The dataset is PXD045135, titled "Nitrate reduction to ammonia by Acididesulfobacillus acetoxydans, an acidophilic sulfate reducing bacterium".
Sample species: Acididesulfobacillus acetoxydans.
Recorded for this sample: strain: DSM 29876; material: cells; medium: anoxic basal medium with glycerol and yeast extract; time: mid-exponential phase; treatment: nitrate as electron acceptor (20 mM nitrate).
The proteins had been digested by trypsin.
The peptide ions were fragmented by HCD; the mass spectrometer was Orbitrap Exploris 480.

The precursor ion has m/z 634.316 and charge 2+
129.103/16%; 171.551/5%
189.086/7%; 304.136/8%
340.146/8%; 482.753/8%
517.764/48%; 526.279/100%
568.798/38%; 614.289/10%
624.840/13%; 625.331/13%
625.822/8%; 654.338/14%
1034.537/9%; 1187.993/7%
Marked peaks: 625.331 [y5]
Plausible peptides: {"[Gln->pyro-Glu]-QMTADIAHELR": "toss-up, 60%"}